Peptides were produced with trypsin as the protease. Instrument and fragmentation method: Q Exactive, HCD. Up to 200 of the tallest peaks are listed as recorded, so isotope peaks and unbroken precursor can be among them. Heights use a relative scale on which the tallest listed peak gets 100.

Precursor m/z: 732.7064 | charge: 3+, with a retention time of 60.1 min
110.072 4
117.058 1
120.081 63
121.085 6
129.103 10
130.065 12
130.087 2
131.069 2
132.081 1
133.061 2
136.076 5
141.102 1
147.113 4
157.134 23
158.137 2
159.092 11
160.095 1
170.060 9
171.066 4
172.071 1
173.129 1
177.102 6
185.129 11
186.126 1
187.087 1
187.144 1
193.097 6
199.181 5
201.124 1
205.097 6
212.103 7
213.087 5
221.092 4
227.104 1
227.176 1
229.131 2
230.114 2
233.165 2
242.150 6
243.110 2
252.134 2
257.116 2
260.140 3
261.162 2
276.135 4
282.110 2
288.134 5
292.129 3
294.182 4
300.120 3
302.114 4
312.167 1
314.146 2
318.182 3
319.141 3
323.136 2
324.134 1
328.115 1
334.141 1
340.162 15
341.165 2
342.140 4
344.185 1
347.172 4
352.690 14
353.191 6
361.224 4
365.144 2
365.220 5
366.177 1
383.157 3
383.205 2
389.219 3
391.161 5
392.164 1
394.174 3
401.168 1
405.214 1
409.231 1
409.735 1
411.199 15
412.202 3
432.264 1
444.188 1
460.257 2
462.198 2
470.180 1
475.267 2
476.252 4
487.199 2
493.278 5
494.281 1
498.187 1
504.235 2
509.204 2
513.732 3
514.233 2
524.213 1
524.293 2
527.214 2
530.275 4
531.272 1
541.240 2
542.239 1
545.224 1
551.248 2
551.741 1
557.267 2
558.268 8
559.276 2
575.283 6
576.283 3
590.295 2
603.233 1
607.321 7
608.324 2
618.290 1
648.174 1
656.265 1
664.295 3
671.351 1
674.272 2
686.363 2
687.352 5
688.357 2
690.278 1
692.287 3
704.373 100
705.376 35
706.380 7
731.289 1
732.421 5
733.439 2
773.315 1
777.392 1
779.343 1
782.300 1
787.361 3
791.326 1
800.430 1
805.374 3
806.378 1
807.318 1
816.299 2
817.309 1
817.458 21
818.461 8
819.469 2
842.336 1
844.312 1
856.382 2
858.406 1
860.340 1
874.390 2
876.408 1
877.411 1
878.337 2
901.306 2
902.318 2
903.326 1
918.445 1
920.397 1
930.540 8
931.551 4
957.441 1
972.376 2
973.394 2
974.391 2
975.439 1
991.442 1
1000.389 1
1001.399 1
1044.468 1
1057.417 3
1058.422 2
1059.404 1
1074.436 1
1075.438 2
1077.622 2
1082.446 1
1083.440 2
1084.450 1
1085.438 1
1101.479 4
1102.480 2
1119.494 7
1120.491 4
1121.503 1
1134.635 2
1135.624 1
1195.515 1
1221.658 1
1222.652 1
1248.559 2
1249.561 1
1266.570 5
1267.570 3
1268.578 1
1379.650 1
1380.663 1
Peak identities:
147.113  y1 +K
294.182  y2 +F
365.220  y3 +A
493.278  y4 +Q
607.321  y5 +N
704.373  y6 +P
352.690  y6 2+
817.458  y7 +I
409.231  y7 2+
930.540  y8 +L
1134.635  y10 +GF
1221.658  y11 +S
185.129  b2 +AI
242.150  b3 +G
389.219  b4 +F
460.257  b5 +A
575.283  b6 +D
787.361  b8 +PD
874.390  b9 +S
975.439  b10 +T
1119.494  b12 +SG
1266.570  b13 +F
1379.650  b14 +L
129.103  y1-H2O
130.087  y1-NH3
475.267  y4-H2O
476.252  y4-NH3
590.295  y5-NH3
687.352  y6-NH3
800.430  y7-NH3
557.267  b6-H2O
856.382  b9-H2O
957.441  b10-H2O
1044.468  b11-H2O
1101.479  b12-H2O
1248.559  b13-H2O
157.134  a2
361.224  a4
432.264  a5
177.102  GF-CO internal
199.181  LI-CO internal
205.097  GF internal
212.103  PN internal
213.087  DP internal
227.176  LI internal
233.165  FL-CO internal
243.110  NQ internal
261.162  FL internal
276.135  GFA internal
282.110  PDS-H2O internal
292.129  SGF internal
300.120  PDS internal
314.146  NQA internal
318.182  IGF internal
328.115  DPD internal
334.141  FAD internal
340.162  PNQ internal
347.172  QAF internal
391.161  GFAD internal
401.168  PDST internal
405.214  SGFL internal
411.199  PNQA internal
545.224  PDSTSG internal
558.268  PNQAF internal
120.081  imm. F
121.085  imm. F isotope
158.137  a2 isotope
341.165  PNQ internal isotope
353.191  y6 2+ isotope
392.164  GFAD internal isotope
409.735  y7 2+ isotope
412.202  PNQA internal isotope
494.281  y4 isotope
559.276  PNQAF internal isotope
576.283  b6 isotope
608.324  y5 isotope
688.357  y6-NH3 isotope
705.376  y6 isotope
706.380  y6 2nd isotope
818.461  y7 isotope
819.469  y7 2nd isotope
931.551  y8 isotope
1102.480  b12-H2O isotope
1120.491  b12 isotope
1121.503  b12 2nd isotope
1222.652  y11 isotope
1249.561  b13-H2O isotope
1267.570  b13 isotope
1268.578  b13 2nd isotope
1380.663  b14 isotope
Matches:
  AIGFADPDSTSGFLIPNQAFK: 0.99
PTMs: none; Molecular formula: C101H150N24O31; Calculated monoisotopic mass: 2195.0899 Da; Bond coverage: 18 of 20; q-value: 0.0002; Precursor neutral mass: 2195.097 Da; Residues the ladder does not order: A1-I2, P7-D8